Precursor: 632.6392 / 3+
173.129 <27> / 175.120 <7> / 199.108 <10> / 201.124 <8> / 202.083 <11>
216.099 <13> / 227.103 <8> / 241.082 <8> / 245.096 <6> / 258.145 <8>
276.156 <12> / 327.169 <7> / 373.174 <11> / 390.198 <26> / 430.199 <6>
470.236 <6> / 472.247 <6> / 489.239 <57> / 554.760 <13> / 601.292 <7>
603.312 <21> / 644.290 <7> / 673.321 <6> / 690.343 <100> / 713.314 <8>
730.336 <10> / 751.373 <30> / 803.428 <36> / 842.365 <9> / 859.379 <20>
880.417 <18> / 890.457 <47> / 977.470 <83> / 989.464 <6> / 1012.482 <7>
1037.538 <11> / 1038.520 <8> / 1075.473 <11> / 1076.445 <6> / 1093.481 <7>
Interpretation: TNKQEEEFSISNVNEK
How sure: 99%
Not ruled out: none found
Modified residues: none | Elemental formula: C79H126N22O32 | Error: +2.6 ppm | Observed mass: 1894.896 Da
Marked peaks: 690.343 is y6, 890.457 is y8, 803.428 is y7, 173.129 is internal SI-CO, 390.198 is y3, 603.312 is y5, 859.379 is b7, 216.099 is b2, 276.156 is y2, 202.083 is internal SN, 373.174 is y3-NH3, 1075.473 is b9-H2O, 1037.538 is y9, 730.336 is b6, 842.365 is b7-NH3, 201.124 is internal SI, 258.145 is y2-H2O, 713.314 is b6-NH3, 601.292 is b5, 327.169 is b3-NH3, 1093.481 is b9, 673.321 is y6-NH3, 472.247 is b4, 1076.445 is b9-NH3, 430.199 is b7++

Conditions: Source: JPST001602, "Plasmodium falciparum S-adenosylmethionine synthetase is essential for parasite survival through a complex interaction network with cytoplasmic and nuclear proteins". Conditions of this sample: organism: Plasmodium falciparum; strain: NF54; extract: streptavidin pull-down of biotinylated proteins; method: nanoLC-MS/MS Orbitrap Exploris 480 DDA positive mode. Protein cleavage by trypsin. How were the ions fragmented? By HCD.